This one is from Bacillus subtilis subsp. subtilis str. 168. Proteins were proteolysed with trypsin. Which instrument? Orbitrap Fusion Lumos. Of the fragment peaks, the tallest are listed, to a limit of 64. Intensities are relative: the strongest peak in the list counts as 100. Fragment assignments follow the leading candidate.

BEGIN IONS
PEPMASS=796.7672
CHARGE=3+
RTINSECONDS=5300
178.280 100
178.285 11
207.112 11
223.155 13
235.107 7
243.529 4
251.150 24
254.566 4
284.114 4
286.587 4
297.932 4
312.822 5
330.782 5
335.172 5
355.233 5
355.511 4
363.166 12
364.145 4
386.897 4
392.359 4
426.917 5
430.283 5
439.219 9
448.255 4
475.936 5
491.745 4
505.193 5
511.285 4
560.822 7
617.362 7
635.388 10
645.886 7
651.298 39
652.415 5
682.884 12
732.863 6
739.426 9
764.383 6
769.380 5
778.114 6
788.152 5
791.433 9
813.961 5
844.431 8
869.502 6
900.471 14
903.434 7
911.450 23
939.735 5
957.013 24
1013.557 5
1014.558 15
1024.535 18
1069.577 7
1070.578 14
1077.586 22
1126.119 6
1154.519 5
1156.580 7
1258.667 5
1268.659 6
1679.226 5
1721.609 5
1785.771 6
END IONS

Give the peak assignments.
y5 (651.298) | b2 (251.150) | y7 (911.450) | y8 (1024.535) | a2 (223.155) | b12^2 (682.884) | b6 (635.388) | b13^2 (739.426) | y3 (439.219) | b11^2 (617.362) | y18^2 (1069.577) | b10^2 (560.822) | b15^2 (869.502) | y6 (764.383) | y19^2 (1126.119) | y10 (1268.659) | internal-PDYE (505.193)

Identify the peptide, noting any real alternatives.
#1 HLTGIIKLEDLMIFLPDYEK | secure, 99%

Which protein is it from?
Chemotaxis protein CheV (cheV, P37599), residues 128 to 147.

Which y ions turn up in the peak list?
y3, y5, y6, y7, y8, y10, y18 and y19.

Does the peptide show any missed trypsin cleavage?
1 in total, after K7.

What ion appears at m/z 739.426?
m/z 739.426 is identified as b13^2, representing the first 13 residues (HLTGIIKLEDLMI), charge 2+.